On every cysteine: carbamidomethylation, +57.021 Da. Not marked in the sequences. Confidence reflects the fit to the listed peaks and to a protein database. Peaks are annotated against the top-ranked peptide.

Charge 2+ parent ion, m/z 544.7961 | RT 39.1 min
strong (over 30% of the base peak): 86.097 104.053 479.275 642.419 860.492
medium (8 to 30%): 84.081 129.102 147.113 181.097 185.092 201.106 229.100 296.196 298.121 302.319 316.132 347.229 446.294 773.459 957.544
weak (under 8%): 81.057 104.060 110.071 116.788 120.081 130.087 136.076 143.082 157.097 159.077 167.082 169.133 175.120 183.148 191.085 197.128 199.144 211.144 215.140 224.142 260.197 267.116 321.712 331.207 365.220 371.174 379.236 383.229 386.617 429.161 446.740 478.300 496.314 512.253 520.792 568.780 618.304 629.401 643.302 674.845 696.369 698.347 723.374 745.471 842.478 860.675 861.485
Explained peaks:
y1 +K	147.113
y2 +L	260.197
y3 +S	347.229
y4 +V	446.294
y6 +PV	642.419
y6++	321.712
y7 +M	773.459
y8 +S	860.492
y9 +P	957.544
y9++	479.275
b2 +MP	229.100
b3 +S	316.132
y1-H2O	129.102
y1-NH3	130.087
y8-H2O	842.478
b3-H2O	298.121
b4-H2O	429.161
a2	201.106
internal PS-CO	157.097
internal PS-H2O	167.082
internal PV-CO	169.133
internal PS	185.092
internal PV	197.128
internal VV	199.144
internal PVV	296.196
internal PVVS	383.229
internal PVVSL	496.314
internal PSMPV	512.253
imm K-NH3	84.081
imm L/I	86.097
imm M	104.053
Peptide matches:
1. MPSMPVVSLK (0.99)
PTMs: none; Elemental formula: C48H85N11O13S2; Mass error: +0.6 ppm; Explained intensity: 79%; Protein match: Arginine deiminase (QR46_0147, A0A132P0G3); Location: 522-531; Organism: Giardia duodenalis; Order not shown by the fragments: P5-V6

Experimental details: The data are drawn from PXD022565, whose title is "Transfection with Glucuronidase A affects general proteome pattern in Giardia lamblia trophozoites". This one is from Giardia duodenalis assemblage B. Recorded for this sample: strain: WBC6; material: trophozoites; genotype: wild type (untransfected); medium: modified TYI-S-33. Enzymatic digestion was performed using trypsin. Note that the data were acquired on Q Exactive HF with HCD fragmentation.